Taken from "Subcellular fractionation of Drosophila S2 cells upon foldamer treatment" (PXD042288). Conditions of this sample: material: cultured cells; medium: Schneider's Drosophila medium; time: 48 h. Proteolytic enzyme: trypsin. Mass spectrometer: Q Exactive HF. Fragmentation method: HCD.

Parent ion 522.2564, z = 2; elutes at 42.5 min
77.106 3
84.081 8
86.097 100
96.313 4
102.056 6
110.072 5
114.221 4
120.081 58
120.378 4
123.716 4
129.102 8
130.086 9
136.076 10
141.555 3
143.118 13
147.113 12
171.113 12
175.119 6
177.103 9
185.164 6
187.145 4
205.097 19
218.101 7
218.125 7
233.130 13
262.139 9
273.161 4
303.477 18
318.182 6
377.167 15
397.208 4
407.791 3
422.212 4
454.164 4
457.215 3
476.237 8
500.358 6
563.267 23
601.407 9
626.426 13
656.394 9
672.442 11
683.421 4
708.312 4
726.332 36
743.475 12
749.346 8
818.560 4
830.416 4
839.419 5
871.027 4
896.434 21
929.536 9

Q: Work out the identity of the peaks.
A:
ion	m/z
imm(K-17)	84.08
imm(L/I)	86.10
imm(F)	120.08
y1-18	129.10
y1-17	130.09
imm(Y)	136.08
int(GI-28)	143.12
y1	147.11
int(GI)	171.11
a2	177.10
b2	205.10
y2	262.14
b3	318.18
y3	377.17
y4	476.24
y5	563.27
y6	726.33
y7	839.42
y8	896.43

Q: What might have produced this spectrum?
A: FGIYSVDDK - high

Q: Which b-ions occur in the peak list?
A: b2 and b3.

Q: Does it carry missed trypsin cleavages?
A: It has none.

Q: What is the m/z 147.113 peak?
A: Ion: y1. m/z: 147.113. Corresponds to the last residue (K), charge 1+.